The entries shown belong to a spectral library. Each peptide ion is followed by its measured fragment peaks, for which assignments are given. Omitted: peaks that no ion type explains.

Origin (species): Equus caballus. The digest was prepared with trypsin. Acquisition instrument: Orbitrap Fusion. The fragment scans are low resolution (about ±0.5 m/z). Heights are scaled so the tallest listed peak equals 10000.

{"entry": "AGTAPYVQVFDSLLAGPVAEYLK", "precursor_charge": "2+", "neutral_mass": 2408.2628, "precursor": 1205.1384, "mz_array": [552.3,623.3,642.4,660.3,770.4,819.5,820.5,869.5,876.5,877.5,887.5,947.5,948.6,1016.6,1055.3,1060.7,1061.6,1090.9,1149.5,1150.5,1173.6,1174.6,1260.7,1261.7,1331.7,1349.7,1375.7,1376.8,1444.8,1445.8,1462.7,1463.8,1515.8,1522.8,1523.9,1533.8,1534.8,1572.8,1621.9,1622.9,1732.9,1750.0,1751.0], "intensity_array": [483,760,674,464,608,1675,776,980,10000,3604,735,6152,2465,592,4263,3611,1744,812,960,579,988,496,1591,1037,1236,661,1637,1054,1862,1075,1047,888,3240,2520,1824,1776,1039,503,1247,1081,444,1600,1301], "assignment": ["y4","y5","b7-H2O","b7","b8-H2O","y7","y7 isotope","b9-H2O","y8","y8 isotope","b9","y9","y9 isotope","b10-H2O","y19++","y10","y10 isotope","y20++","b11","b11 isotope","y11","y11 isotope","y12","y12 isotope","b13-H2O","b13","y13","y13 isotope","b14-H2O","b14-H2O isotope","b14","b14 isotope","b15-H2O","y14","y14 isotope","b15","b15 isotope","b16-H2O","y15","y15 isotope","y16-NH3","y16","y16 isotope"]}
Conf.: almost certain, 99%

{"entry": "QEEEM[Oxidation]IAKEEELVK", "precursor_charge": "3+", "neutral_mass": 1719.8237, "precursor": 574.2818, "mz_array": [552.6,568.4,732.6,746.5], "intensity_array": [877,10000,1075,399], "assignment": ["b9++","prec-H2O+++","y12++","y6"]}
Conf.: almost certain, 99%